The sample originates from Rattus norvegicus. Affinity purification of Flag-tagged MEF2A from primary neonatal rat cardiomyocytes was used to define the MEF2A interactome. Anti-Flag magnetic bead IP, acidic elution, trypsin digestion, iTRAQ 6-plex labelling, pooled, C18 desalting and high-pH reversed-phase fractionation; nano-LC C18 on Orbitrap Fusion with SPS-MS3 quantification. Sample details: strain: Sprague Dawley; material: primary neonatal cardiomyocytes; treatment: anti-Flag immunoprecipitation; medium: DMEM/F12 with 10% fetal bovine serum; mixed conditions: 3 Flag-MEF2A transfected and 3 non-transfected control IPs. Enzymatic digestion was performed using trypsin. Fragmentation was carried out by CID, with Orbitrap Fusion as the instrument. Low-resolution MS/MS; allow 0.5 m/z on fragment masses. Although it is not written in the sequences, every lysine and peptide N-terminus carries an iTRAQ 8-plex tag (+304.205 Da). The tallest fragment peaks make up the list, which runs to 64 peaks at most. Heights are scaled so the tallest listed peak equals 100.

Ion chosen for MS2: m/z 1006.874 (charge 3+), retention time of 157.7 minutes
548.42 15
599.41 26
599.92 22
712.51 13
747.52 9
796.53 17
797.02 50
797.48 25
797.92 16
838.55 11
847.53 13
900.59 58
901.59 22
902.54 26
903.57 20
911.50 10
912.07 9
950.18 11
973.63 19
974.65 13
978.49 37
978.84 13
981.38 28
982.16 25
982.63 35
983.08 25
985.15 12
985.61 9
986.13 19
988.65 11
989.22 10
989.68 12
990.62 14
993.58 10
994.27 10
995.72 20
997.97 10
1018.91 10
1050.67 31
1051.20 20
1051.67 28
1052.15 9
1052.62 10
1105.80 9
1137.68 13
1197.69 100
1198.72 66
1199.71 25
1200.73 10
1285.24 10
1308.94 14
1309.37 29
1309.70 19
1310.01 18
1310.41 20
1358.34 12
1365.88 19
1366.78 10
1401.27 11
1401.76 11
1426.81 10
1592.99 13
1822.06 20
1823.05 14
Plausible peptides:
- LLDFGSLSN[Deamidated]LQVTQPTVGMNFK, 0.75
- LLDFGSLSNLQ[Deamidated]VTQPTVGMNFK, 0.15
The peaks do not settle the modification site.
Measured neutral mass: 3017.600 Da
Fragment annotation for the leading candidate:
- y8(2+), 599.41
- y3, 712.51
- b11(2+), 747.52
- b12(2+), 797.02
- b13-H2O(2+), 838.55
- b13(2+), 847.53
- y5, 900.59
- y5 iso1, 901.59
- b14-H2O(2+), 902.54
- b14(2+), 911.50
- y6-NH3, 982.63
- y15(2+), 985.15
- b7, 1050.67
- b17-H2O(2+), 1051.20
- b8, 1137.68
- y8, 1197.69
- y8 iso1, 1198.72
- b10, 1365.88
- b10 iso1, 1366.78
- y10, 1426.81
- b12, 1592.99
- b14, 1822.06
- b14 iso1, 1823.05